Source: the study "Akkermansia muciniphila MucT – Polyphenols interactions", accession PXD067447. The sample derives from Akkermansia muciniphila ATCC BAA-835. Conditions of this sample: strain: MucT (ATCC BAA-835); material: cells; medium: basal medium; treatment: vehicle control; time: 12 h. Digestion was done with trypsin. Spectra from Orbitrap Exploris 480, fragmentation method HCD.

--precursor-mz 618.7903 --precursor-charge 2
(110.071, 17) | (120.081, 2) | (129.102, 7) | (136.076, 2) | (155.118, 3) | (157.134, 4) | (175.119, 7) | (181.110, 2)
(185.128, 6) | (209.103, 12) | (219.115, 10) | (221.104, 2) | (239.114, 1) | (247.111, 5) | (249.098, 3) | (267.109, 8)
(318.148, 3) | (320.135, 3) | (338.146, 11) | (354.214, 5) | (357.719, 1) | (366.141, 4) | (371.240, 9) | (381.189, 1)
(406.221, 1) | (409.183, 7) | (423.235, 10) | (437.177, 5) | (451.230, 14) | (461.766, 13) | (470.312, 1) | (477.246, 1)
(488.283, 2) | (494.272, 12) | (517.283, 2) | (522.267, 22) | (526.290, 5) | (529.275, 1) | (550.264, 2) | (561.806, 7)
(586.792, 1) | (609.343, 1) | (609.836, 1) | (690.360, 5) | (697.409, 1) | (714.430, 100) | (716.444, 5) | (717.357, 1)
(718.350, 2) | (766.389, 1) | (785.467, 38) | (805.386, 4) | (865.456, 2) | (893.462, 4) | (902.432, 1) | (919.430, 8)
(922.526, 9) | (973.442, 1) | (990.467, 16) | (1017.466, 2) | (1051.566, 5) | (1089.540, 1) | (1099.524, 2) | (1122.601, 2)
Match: M[Oxidation]VANDAMELAR, 0.90
Mods: oxidation on M1
Chemical formula: C49H85N15O18S2
Matched intensity: 14%
Bonds covered: 7 of 10
Protein: Ribosomal silencing factor RsfS (rsfS, B2UMY0)
Location: 1-11
Peaks accounted for: {"y9": 990.47, "a2": 219.12, "y8": 919.43, "y1": 175.12, "y6": 690.36, "b2": 247.11, "y7": 805.39, "b3": 318.15, "y4": 488.28, "y9-NH3": 973.44, "p-CH4SO(2+)": 586.79, "y10": 1089.54}
Probable second peptide in the scan: IAEHAPFVPVR (2+, m/z 618.35): b2 185.13, y3 371.24, b4 451.23, b5 522.27, y6 714.43, b7 766.39, y7 785.47, b8 865.46, y8 922.53, y9 1051.57, y10 1122.60